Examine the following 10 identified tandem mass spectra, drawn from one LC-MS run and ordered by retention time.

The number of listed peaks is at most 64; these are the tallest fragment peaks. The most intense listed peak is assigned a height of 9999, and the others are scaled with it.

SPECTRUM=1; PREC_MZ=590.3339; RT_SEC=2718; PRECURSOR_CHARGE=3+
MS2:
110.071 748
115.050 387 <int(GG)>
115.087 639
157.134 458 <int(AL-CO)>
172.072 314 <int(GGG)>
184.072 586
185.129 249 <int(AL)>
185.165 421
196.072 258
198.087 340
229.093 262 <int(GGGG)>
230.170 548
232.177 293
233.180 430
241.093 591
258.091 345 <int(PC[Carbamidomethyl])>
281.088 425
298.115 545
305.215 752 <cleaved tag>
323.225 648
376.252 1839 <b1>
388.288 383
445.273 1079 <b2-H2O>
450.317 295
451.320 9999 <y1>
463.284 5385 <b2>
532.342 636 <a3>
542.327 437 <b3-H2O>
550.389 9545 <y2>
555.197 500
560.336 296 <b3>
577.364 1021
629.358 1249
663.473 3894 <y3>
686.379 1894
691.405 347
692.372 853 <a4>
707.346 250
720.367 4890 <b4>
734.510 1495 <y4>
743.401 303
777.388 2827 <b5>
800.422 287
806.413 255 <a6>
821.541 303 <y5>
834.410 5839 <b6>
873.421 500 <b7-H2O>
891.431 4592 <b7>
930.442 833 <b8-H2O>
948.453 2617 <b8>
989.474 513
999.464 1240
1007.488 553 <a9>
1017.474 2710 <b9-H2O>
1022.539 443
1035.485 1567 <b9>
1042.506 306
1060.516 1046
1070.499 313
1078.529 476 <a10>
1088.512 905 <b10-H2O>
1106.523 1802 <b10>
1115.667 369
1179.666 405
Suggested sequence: [TMTpro]-ASPC[Carbamidomethyl]GGGGSALVK[TMTpro]
P(correct): 0.99
Modifications: a TMTpro tag on the N-terminus, carbamidomethylation on C4 and a TMTpro tag on K13 | Monoisotopic mass: 1767.9798 Da | Share of listed intensity explained: 80% | Protein: Calcium/calmodulin-dependent protein kinase kinase 2 (Camkk2, O88831) | Organism: Rattus norvegicus | Measured neutral mass: 1767.980 Da | Residues whose order the peaks leave open: none

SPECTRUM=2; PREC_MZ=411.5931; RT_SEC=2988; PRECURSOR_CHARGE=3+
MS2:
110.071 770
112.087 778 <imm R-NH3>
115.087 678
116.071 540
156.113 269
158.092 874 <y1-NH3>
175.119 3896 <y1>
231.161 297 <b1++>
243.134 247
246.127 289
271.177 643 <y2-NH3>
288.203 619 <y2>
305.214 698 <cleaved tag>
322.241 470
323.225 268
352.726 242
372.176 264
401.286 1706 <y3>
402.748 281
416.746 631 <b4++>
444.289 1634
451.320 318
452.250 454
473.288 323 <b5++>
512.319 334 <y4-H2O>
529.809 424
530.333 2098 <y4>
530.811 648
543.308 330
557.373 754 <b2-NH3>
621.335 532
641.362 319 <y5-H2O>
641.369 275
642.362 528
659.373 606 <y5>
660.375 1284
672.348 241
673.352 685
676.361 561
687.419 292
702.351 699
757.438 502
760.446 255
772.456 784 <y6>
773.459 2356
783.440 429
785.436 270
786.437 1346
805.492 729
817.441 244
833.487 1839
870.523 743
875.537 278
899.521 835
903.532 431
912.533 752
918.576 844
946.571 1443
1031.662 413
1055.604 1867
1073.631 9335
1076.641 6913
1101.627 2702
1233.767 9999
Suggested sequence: [TMTpro]-RLEELLR
P(correct): 0.90
Alternatives: [TMTpro]-RIEELLR - 0.05
I/L variants: identical fragment masses.
Modifications: a TMTpro tag on the N-terminus | Monoisotopic mass: 1231.7573 Da | Share of listed intensity explained: 21% | Measured neutral mass: 1231.757 Da | Residues whose order the peaks leave open: none

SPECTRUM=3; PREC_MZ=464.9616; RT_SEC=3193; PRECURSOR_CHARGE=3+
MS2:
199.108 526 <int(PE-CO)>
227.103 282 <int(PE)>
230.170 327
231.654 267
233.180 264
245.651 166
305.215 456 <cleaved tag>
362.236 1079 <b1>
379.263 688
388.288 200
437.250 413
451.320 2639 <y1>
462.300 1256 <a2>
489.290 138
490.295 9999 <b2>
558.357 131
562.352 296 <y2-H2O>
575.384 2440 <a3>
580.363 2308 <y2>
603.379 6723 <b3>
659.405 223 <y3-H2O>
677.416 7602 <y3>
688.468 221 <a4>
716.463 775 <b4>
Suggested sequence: [TMTpro]-GQILPEK[TMTpro]
P(correct): 0.99
Modifications: a TMTpro tag on the N-terminus and a TMTpro tag on K7 | Monoisotopic mass: 1391.8633 Da | Share of listed intensity explained: 93% | Measured neutral mass: 1391.863 Da | Residues whose order the peaks leave open: none

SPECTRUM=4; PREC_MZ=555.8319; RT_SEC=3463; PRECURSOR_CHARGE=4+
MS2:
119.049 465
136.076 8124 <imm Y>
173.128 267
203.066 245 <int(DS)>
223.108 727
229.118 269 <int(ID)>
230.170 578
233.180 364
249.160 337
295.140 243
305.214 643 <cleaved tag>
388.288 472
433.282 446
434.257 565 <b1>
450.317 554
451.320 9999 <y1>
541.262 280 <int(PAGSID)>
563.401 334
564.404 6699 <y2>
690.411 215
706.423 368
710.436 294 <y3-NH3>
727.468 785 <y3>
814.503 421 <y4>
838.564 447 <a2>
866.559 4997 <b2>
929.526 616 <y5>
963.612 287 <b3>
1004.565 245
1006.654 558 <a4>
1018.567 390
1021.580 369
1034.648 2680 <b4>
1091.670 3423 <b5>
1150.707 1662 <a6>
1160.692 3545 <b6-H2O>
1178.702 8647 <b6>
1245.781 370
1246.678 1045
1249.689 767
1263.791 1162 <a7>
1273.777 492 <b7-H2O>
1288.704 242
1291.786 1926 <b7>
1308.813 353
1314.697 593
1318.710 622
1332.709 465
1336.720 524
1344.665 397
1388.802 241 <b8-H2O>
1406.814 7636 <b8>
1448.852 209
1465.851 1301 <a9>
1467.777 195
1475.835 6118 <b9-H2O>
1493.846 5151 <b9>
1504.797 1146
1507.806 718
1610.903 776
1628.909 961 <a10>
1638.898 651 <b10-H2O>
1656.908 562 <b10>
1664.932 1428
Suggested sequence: [TMTpro]-EK[TMTpro]PAGSIDSYLK[TMTpro]
P(correct): 0.99
Modifications: a TMTpro tag on the N-terminus, a TMTpro tag on K2 and a TMTpro tag on K12 | Monoisotopic mass: 2219.2983 Da | Share of listed intensity explained: 83% | Protein: SBF1/SBF2 domain-containing protein (6430548M08Rikl, A6IZL7) | Organism: Rattus norvegicus | Measured neutral mass: 2219.298 Da | Residues whose order the peaks leave open: none

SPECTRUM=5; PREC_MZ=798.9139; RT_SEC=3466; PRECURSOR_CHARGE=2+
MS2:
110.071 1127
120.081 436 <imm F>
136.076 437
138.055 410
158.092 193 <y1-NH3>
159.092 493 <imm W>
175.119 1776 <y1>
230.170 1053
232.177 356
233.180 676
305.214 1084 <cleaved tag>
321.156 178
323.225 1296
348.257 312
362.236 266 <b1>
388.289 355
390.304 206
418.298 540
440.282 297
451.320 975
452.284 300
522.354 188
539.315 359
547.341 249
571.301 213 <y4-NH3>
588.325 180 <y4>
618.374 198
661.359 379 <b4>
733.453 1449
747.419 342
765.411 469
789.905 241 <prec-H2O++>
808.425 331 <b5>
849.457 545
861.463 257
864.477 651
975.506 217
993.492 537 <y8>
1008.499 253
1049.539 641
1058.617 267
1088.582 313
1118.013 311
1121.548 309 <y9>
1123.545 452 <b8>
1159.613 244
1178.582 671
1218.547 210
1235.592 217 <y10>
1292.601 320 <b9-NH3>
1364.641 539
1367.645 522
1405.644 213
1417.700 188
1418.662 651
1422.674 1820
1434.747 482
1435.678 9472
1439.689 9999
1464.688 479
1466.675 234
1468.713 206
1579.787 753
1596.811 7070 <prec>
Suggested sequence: [TMTpro]-GNQGFSNNWLR
P(correct): 0.90
Modifications: a TMTpro tag on the N-terminus | Monoisotopic mass: 1595.8129 Da | Share of listed intensity explained: 26% | Measured neutral mass: 1595.813 Da | Residues whose order the peaks leave open: S6-N7, W9-L10
Another precursor seems to contribute: [TMTpro]-LEAENNLAVYR (2+, m/z 798.44): b2 (547.341), b3 (618.374), b4 (747.419), y7 (849.457), b5 (861.463), b6 (975.506), y9 (1049.539), y10 (1178.582)

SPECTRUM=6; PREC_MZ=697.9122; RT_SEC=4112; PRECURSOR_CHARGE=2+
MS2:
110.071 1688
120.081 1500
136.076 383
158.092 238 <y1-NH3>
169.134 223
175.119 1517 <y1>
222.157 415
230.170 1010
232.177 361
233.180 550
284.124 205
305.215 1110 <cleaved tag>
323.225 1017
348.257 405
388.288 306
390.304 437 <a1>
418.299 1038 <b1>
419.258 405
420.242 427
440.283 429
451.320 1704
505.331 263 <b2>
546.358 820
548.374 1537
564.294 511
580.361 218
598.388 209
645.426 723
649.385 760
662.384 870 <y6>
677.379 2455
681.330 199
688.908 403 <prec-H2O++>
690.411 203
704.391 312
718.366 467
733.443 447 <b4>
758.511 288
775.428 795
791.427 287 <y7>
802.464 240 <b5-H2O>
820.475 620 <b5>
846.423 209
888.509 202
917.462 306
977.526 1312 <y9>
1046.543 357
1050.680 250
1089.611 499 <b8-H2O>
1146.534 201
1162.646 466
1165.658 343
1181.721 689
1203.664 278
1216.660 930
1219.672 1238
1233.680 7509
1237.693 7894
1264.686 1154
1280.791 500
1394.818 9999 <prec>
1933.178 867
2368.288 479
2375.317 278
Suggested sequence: [TMTpro]-ISVESISSLR
P(correct): 0.90
Modifications: a TMTpro tag on the N-terminus | Monoisotopic mass: 1393.8101 Da | Share of listed intensity explained: 30% | Protein: Nuclear receptor co-repressor 1 (Ncor1, A0ABK0M011) | Organism: Rattus norvegicus | Measured neutral mass: 1393.810 Da | Residues whose order the peaks leave open: I6-L9

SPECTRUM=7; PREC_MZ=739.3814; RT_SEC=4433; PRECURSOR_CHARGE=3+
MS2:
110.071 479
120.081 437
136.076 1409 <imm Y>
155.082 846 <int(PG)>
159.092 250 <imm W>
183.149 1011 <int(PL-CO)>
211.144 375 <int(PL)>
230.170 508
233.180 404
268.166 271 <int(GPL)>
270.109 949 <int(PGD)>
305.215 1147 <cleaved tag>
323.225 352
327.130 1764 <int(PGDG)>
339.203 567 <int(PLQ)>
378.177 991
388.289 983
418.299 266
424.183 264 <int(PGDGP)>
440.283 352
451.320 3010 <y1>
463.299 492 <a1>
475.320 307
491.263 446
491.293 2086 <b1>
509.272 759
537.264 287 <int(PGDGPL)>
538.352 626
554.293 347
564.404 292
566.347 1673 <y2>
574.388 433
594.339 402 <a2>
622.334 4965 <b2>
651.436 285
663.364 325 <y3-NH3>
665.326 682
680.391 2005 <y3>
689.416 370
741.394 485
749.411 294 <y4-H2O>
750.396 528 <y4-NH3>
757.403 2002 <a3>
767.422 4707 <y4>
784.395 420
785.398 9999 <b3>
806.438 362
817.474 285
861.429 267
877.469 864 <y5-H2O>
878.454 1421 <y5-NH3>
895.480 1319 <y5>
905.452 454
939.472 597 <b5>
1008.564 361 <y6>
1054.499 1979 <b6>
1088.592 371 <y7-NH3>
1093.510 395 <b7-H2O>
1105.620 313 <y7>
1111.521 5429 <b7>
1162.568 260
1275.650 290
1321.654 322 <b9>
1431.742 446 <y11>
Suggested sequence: [TMTpro]-WMYPGDGPLQSNDK[TMTpro]
P(correct): 0.99
Modifications: a TMTpro tag on the N-terminus and a TMTpro tag on K14 | Monoisotopic mass: 2215.1229 Da | Share of listed intensity explained: 82% | Protein: Rabphilin-3A (Rph3a, P47709) | Organism: Rattus norvegicus | Measured neutral mass: 2215.122 Da | Residues whose order the peaks leave open: P4-G5

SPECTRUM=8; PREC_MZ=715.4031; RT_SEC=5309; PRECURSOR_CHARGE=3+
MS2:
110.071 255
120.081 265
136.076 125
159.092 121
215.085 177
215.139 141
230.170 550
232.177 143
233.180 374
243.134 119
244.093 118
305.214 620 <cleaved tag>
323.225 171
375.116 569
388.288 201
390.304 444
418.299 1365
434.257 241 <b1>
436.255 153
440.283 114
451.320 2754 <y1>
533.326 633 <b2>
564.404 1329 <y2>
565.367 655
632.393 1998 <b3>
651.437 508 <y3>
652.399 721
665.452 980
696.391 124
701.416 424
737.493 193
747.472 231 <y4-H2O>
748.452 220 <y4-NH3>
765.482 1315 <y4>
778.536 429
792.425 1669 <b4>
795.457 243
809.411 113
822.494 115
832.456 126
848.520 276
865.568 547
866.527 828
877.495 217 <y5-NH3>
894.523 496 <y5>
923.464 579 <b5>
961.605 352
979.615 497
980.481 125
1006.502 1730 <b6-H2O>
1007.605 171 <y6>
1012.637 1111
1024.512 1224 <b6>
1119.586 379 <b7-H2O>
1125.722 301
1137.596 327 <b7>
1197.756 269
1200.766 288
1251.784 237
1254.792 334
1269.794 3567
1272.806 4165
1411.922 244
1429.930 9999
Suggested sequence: [TMTpro]-EVVC[Carbamidomethyl]MTLLENSIK[TMTpro]
P(correct): 0.99
Modifications: a TMTpro tag on the N-terminus, carbamidomethylation on C4 and a TMTpro tag on K13 | Monoisotopic mass: 2143.1878 Da | Share of listed intensity explained: 34% | Protein: Endonuclease/exonuclease/phosphatase family domain-containing protein 1 (Eepd1, Q5XI74) | Organism: Rattus norvegicus | Measured neutral mass: 2143.187 Da | Residues whose order the peaks leave open: none

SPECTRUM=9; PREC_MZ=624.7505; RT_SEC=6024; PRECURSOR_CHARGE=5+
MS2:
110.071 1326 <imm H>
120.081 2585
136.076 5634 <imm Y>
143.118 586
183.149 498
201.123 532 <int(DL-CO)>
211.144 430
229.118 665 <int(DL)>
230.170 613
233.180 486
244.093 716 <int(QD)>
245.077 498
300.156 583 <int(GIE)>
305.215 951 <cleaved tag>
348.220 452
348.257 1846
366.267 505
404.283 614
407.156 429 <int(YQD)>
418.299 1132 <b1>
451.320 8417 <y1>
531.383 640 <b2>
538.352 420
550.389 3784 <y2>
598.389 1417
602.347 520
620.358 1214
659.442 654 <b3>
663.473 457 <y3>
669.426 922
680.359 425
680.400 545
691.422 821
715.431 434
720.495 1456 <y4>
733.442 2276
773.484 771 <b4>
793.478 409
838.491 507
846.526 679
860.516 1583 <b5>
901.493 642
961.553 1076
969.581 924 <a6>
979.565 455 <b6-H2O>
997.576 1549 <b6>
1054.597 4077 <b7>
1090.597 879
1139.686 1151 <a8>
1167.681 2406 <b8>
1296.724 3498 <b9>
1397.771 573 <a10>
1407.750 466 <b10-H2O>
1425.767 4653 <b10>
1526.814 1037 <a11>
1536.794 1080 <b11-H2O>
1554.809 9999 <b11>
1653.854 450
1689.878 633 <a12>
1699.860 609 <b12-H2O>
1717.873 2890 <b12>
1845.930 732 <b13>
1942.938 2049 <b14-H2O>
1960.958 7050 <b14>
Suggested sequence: [TMTpro]-ILQNSHGIEEEYQDLAAALGLVK[TMTpro]
P(correct): 0.99
Modifications: a TMTpro tag on the N-terminus and a TMTpro tag on K23 | Monoisotopic mass: 3118.7160 Da | Share of listed intensity explained: 77% | Measured neutral mass: 3118.716 Da | Residues whose order the peaks leave open: L15-L19

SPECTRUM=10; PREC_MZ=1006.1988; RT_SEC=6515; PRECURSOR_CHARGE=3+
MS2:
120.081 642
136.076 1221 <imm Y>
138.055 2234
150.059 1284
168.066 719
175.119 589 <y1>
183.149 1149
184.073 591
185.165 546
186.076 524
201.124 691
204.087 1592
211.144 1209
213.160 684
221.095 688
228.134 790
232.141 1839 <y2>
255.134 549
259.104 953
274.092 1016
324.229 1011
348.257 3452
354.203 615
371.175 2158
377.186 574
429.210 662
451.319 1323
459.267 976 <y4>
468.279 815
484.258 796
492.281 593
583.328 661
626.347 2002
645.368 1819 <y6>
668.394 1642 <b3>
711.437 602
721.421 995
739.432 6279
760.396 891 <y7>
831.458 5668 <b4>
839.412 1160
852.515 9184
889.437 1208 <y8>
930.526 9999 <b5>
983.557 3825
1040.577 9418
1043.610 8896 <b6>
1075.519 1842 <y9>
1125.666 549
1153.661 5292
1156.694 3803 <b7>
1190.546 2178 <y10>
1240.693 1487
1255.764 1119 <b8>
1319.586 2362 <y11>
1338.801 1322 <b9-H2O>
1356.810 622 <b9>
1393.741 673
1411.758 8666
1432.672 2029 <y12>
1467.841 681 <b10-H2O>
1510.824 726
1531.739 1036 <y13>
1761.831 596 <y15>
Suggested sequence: [TMTpro]-TYVYVLIVTEVLEDWEDSVNIGR
P(correct): 0.98
Modifications: a TMTpro tag on the N-terminus | Monoisotopic mass: 3015.5766 Da | Share of listed intensity explained: 40% | Protein: Diphosphoinositol polyphosphate phosphohydrolase 1 (Nudt3, Q566C7) | Organism: Rattus norvegicus | Measured neutral mass: 3015.575 Da | Residues whose order the peaks leave open: T1-V3, S18-V19, N20-I21

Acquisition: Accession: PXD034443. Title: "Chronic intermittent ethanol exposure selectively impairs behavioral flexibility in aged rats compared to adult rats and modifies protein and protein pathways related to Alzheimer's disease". Sample: Rattus norvegicus. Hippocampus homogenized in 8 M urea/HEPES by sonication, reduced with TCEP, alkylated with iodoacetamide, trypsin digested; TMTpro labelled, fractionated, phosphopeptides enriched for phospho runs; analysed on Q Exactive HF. The sample: material: hippocampus; time: aged (70 weeks old at start); tmt mix: ethanol gavage and water gavage rats; fraction: 7. Digested with trypsin. The mass spectrometer used for acquisition was Q Exactive HF.